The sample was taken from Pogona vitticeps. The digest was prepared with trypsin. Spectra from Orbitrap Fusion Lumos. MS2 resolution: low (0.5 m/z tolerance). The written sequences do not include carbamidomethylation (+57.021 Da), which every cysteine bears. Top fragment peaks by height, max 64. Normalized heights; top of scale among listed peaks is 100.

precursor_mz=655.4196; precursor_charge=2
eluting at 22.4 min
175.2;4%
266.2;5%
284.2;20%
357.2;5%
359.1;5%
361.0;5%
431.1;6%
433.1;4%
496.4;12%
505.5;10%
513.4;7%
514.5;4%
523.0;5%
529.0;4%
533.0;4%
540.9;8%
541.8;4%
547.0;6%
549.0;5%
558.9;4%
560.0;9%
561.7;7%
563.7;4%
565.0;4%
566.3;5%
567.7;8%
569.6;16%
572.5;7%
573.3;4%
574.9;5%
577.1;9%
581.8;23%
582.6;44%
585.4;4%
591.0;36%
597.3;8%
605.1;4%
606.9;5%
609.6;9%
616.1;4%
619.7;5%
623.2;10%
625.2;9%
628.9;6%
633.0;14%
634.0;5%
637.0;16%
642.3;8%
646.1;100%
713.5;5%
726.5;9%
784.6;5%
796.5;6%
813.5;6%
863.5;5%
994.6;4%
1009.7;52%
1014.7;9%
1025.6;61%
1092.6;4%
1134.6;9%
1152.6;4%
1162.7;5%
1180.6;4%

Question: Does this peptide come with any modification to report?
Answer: Nope.

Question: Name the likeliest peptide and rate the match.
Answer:
1) TAKPKAAKPKAAK, 99%

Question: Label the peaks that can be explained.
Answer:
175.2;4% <?>
266.2;5% <?>
284.2;20% <b3-NH3>
357.2;5% <y7^2+>
359.1;5% <?>
361.0;5% <?>
431.1;6% <?>
433.1;4% <?>
496.4;12% <y5-H2O>
505.5;10% <y10^2+>
513.4;7% <?>
514.5;4% <?>
523.0;5% <?>
529.0;4% <?>
533.0;4% <?>
540.9;8% <?>
541.8;4% <?>
547.0;6% <?>
549.0;5% <?>
558.9;4% <?>
560.0;9% <?>
561.7;7% <?>
563.7;4% <?>
565.0;4% <?>
566.3;5% <?>
567.7;8% <?>
569.6;16% <y11^2+>
572.5;7% <?>
573.3;4% <?>
574.9;5% <?>
577.1;9% <?>
581.8;23% <?>
582.6;44% <b12^2+>
585.4;4% <?>
591.0;36% <?>
597.3;8% <b6>
605.1;4% <?>
606.9;5% <?>
609.6;9% <?>
616.1;4% <?>
619.7;5% <?>
623.2;10% <?>
625.2;9% <y6-NH3>
628.9;6% <?>
633.0;14% <?>
634.0;5% <?>
637.0;16% <?>
642.3;8% <y6>
646.1;100% <p-H2O^2+>
713.5;5% <y7>
726.5;9% <?>
784.6;5% <y8>
796.5;6% <b8>
813.5;6% <?>
863.5;5% <?>
994.6;4% <?>
1009.7;52% <y10>
1014.7;9% <?>
1025.6;61% <?>
1092.6;4% <b11>
1134.6;9% <?>
1152.6;4% <?>
1162.7;5% <?>
1180.6;4% <?>

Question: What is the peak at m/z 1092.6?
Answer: The peak at m/z 1092.6 is b11: the first 11 residues (TAKPKAAKPKA), charge 1+.

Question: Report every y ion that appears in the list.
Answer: y6, y7, y8, y10 and y11.